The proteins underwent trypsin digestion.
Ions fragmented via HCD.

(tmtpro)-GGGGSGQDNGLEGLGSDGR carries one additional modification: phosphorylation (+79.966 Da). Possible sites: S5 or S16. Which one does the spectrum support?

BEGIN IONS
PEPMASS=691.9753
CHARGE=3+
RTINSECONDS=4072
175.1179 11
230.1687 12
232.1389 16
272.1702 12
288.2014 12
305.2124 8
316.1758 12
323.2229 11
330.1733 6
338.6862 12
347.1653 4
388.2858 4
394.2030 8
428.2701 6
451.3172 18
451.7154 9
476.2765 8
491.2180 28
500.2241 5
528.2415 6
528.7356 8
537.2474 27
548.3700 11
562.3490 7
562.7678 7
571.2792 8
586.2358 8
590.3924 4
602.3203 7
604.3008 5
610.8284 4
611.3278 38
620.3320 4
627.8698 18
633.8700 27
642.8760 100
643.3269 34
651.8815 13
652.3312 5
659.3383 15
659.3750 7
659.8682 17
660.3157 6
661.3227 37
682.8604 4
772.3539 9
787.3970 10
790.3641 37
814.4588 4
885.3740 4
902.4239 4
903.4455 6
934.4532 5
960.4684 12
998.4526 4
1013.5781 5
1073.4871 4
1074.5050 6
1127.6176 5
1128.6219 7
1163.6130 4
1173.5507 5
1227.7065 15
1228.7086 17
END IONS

Putting the modification on S5 matches y5 at 491.2180, y7 at 661.3227 and y8 at 790.3641; putting it on S16 does not. The modification lies on S5, hence (tmtpro)-GGGGS(ph)GQDNGLEGLGSDGR.

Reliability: confident, 99%
Annotated peaks:
y1: 175.1179
y2: 232.1389
cleaved tag: 305.2124
y3: 347.1653
b3: 476.2765
y5: 491.2180
b5-98: 602.3203
y6: 604.3008
b6-98: 659.3383
y7: 661.3227
y8-18: 772.3539
b7-98: 787.3970
y8: 790.3641
b7: 885.3740
b8-98: 902.4239
y9: 903.4455
y10: 960.4684
b10-98: 1073.4871
y11: 1074.5050